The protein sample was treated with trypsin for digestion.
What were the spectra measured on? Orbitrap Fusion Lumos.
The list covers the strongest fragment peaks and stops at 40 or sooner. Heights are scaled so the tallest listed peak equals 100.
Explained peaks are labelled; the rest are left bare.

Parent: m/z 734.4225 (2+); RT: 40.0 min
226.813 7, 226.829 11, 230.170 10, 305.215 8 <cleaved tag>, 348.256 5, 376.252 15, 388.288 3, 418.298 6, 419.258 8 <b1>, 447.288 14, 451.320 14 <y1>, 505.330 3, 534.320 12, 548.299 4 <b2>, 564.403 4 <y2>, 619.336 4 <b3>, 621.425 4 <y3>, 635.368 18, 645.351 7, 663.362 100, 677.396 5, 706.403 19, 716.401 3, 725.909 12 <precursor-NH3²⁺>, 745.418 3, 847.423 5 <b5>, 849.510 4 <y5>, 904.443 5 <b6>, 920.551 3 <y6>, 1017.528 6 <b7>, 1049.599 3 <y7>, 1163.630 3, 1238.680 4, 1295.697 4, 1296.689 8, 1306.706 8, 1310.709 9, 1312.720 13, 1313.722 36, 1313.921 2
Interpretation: [TMTpro]-NEANNGLK[TMTpro]
Reliability: 99%
Runners-up: none found
PTMs: a TMTpro tag on the N-terminus and a TMTpro tag on K8
Precursor mass error: -2.3 ppm
Intensity explained: 21%
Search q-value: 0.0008
Residues the ladder does not order: none